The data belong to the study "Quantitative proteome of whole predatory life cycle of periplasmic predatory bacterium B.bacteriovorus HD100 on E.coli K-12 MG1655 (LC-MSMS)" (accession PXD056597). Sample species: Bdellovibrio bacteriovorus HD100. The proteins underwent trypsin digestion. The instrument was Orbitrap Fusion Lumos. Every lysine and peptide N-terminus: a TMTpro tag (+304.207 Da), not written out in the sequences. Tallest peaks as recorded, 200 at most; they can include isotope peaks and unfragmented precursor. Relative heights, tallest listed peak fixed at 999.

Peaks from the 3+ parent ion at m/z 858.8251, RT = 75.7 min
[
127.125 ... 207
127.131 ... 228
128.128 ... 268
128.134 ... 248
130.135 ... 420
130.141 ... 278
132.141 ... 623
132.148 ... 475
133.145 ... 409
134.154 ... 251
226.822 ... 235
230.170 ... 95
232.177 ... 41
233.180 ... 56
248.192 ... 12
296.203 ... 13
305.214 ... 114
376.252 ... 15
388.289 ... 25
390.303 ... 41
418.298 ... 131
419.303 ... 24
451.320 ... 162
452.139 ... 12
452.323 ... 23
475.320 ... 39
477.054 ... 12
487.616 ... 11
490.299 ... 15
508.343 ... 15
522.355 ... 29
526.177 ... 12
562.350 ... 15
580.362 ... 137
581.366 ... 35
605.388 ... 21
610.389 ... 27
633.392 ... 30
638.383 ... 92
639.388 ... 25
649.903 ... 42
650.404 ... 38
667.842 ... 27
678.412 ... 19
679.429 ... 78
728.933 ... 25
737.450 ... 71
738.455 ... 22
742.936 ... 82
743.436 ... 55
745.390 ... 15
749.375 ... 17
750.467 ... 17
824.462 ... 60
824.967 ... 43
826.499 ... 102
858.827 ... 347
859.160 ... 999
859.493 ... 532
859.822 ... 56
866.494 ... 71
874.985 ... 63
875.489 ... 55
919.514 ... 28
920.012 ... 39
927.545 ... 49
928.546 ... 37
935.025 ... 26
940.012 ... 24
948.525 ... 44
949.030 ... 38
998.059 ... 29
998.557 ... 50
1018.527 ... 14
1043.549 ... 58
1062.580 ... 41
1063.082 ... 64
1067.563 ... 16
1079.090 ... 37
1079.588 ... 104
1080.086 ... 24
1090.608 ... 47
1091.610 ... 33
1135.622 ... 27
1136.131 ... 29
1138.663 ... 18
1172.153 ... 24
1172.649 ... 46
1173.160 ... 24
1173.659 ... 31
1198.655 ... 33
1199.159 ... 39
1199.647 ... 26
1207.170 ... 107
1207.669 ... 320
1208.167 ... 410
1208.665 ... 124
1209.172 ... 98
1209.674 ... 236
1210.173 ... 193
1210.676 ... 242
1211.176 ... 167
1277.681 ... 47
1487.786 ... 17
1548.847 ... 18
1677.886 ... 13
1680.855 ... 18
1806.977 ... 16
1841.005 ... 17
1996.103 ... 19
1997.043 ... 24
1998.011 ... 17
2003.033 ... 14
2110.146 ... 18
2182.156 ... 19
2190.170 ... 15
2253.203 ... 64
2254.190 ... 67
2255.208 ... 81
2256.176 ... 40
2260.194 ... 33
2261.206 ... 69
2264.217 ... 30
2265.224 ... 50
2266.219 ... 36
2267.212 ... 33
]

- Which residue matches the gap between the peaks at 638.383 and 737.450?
  Gap 99.067: valine (V), residue mass 99.068.

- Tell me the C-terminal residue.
  Lysine [K].

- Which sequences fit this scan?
  LGYVEKGEYTFVEK
ID confidence: near certain

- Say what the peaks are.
  precursor+++ isotope 859.160 | reporter 132.141 | precursor+++ 2nd isotope 859.493 | reporter 132.148 | reporter 130.135 | reporter 133.145 | precursor+++ 858.827 | reporter 130.141 | reporter 128.128 | reporter 134.154 | reporter 128.134 | reporter 127.131 | reporter 127.125 | y1+ 451.320 | y2+ 580.362 | b1+ 418.298 | tag ion 305.214 | y4+ 826.499 | b3+ 638.383 | b8++ 742.936 | y3+ 679.429 | b5+ 866.494 | b4+ 737.450 | b13++ isotope 1063.082 | b10++ 874.985 | b9++ 824.462 | precursor+++ 3rd isotope 859.822 | b8++ isotope 743.436 | b10++ isotope 875.489 | b12++ isotope 998.557 | y5+ 927.545 | y6+ 1090.608 | b11++ 948.525 | b9++ isotope 824.967 | b6++ 649.903 | b13++ 1062.580 | a1+ 390.303 | y10++ isotope 920.012 | b2+ 475.320 | b11++ isotope 949.030 | b6++ isotope 650.404 | y5+ isotope 928.546 | y13++ 1079.090 | y2+ isotope 581.366 | y6+ isotope 1091.610 | b12++ 998.059 | y10++ 919.514 | a3+ 610.389 | b3+ isotope 639.388 | b11-NH3++ 940.012 | b1+ isotope 419.303 | y1+ isotope 452.323 | b4+ isotope 738.455 | b7++ 678.412 | y2-H2O+ 562.350

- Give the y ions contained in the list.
  y1, y2, y3, y4, y5, y6, y10 and y13.

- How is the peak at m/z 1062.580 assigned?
  m/z 1062.580: b13++, the first 13 residues (LGYVEKGEYTFVE), charge 2+.